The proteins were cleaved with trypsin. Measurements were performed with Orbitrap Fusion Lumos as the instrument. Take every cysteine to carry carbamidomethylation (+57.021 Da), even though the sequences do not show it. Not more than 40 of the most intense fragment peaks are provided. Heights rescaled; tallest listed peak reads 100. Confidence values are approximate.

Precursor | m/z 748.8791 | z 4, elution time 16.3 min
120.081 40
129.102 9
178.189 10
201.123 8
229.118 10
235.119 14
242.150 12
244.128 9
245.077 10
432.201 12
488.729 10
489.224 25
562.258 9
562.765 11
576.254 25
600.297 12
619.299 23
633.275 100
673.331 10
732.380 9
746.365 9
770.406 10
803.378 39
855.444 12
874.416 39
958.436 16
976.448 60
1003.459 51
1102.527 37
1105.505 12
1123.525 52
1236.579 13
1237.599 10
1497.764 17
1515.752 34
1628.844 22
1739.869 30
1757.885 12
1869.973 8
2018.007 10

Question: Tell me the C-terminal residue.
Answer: Arginine (R)

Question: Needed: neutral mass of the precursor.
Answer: Neutral mass: 2991.487 Da; formula: (m/z − 1.00728) × 4.

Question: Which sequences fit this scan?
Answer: HPAGQQLDEFLQLAVDKVEAGLGSGPCR (confidence 99%)

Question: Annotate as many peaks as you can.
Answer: 120.081 (F immonium); 201.123 (int LD-CO); 229.118 (int LD); 235.119 (b2); 242.150 (int QL); 244.128 (int DK); 245.077 (int DE); 432.201 (y3); 488.729 (b9²⁺); 489.224 (y4); 562.258 (b10²⁺); 576.254 (y5); 619.299 (b6); 633.275 (y6); 673.331 (y13²⁺); 732.380 (b7); 746.365 (y7); 803.378 (y8); 874.416 (y9); 958.436 (b9-H2O); 976.448 (b9); 1003.459 (y10); 1102.527 (y11); 1105.505 (b10-H2O); 1123.525 (b10); 1236.579 (b11); 1497.764 (y15-H2O); 1515.752 (y15); 1628.844 (y16); 1739.869 (y17-NH3); 1869.973 (y18)

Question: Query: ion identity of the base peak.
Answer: m/z 633.275 is due to y6, that is, the last 6 residues (GSGPCR), charge 1+.

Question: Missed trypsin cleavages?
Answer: Number missed: 1, directly after K17.

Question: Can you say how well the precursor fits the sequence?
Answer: A theoretical m/z of 748.8791 puts the error at 0.0 ppm.